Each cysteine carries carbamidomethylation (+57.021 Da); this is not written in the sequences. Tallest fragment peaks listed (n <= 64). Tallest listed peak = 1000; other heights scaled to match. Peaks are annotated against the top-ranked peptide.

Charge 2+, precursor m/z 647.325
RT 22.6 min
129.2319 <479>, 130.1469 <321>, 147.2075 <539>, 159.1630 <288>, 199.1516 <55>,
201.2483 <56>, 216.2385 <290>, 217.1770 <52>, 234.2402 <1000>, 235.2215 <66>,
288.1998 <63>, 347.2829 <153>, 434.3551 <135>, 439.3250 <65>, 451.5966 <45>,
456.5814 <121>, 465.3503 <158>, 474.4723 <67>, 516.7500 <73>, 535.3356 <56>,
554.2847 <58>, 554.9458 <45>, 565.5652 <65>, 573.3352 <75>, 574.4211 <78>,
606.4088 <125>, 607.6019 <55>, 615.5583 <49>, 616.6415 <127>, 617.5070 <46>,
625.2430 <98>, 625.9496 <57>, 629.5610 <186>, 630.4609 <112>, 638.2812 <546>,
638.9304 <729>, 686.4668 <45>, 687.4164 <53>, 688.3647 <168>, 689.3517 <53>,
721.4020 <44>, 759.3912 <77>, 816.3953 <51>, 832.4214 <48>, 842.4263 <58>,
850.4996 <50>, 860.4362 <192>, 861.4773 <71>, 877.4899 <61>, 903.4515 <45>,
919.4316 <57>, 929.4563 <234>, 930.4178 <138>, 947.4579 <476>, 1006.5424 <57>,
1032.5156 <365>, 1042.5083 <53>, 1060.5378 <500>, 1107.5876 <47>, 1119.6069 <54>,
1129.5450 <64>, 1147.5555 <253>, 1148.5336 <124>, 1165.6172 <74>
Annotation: 1147.5555 [b10], 860.4362 [y8-17], 1129.5450 [b10-18], 877.4899 [y8], 554.2847 [y10^2+], 1042.5083 [b9-18]
Putative peptide: WTERDATSLSK
Estimated confidence: probable
Could also be: none close
Modified residues: none
Cleavages seen: 3 of 10

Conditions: Recorded for this sample: run type: standard. How were the ions fragmented? By HCD. Sample: chemically synthesised peptides.